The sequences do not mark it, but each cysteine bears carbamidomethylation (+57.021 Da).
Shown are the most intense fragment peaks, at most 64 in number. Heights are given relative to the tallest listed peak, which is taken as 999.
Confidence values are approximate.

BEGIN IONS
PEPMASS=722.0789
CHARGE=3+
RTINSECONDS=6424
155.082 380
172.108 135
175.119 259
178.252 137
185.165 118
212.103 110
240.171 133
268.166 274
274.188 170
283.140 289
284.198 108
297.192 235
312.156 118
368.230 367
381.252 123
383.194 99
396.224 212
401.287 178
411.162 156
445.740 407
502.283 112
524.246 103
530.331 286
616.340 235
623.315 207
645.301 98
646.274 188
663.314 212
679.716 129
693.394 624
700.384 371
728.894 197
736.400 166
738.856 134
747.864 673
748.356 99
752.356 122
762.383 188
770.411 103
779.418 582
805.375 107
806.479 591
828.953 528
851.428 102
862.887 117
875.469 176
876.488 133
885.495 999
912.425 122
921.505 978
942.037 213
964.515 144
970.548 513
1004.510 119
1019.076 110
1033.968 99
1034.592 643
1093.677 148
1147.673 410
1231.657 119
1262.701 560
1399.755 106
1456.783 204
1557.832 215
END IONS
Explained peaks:
1093.677 → y11
1262.701 → y12-NH3
312.156 → b3-H2O
383.194 → b4-H2O
First choice: ESIAVLGAGSWGTALAVLLAHK
Probability: 0.60
Other candidates: PRAEIEALQLARLQETVAR, 0.05
Observed mass: 2163.215 Da
Probably co-isolated: AGPGILVTGHDLLDLYELLR, 3+, precursor 722.40. Ions: y1 175.119, b4 283.140, b5 396.224, y3 401.287, y4 530.331, y5 693.394, y6 806.479, y7 921.505, y8 1034.592, y9 1147.673, y11 1399.755, y12 1456.783, y13 1557.832

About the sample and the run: The analysed material came from Moorella thermoacetica ATCC 39073. Recorded for this sample: strain: ATCC 39073. Protein cleavage by trypsin. Fragment spectra were generated by HCD and measured on Orbitrap Fusion Lumos.